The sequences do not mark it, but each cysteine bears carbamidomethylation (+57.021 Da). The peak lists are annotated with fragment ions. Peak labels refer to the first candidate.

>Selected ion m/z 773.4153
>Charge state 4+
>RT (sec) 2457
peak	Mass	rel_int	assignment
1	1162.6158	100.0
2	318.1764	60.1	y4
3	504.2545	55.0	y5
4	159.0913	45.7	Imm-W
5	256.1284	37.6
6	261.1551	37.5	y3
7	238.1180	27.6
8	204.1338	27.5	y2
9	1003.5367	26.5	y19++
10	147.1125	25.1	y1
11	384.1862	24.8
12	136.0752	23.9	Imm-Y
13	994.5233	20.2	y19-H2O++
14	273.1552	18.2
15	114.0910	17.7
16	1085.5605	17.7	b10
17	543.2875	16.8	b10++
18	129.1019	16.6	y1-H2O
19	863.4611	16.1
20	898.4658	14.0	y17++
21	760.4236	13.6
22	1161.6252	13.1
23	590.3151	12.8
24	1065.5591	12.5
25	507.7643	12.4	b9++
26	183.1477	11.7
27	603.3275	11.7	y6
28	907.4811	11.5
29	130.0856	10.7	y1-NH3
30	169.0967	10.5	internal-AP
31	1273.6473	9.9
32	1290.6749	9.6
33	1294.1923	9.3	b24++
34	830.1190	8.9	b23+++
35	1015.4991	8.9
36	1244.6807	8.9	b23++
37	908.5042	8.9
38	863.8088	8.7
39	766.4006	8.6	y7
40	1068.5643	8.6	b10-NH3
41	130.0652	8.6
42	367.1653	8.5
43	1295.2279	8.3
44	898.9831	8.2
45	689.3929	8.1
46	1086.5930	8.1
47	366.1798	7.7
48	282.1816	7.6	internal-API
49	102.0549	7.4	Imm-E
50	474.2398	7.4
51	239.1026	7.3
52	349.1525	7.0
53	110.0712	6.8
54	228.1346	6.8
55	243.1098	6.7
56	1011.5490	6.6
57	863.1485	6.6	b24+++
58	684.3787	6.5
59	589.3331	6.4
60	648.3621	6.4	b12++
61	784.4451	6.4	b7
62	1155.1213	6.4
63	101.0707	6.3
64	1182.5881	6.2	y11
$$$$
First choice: RPRSSTVTEAPIAVVTSRTSEVYVWGGGK
Probability correct: 90%
Modifications: none
Chemical formula: C135H220N40O43
Calculated mass: 3089.6258 Da
Precursor mass error: +2.0 ppm
Cleavages seen: 12 of 28
Organism: Homo sapiens
Residues whose order the peaks leave open: R1-V7, T8-E9, P11-I12, A13-R18, T19-V22

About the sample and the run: Species of origin: Homo sapiens. Protein digestion was performed with trypsin. The spectra were recorded with HCD fragmentation.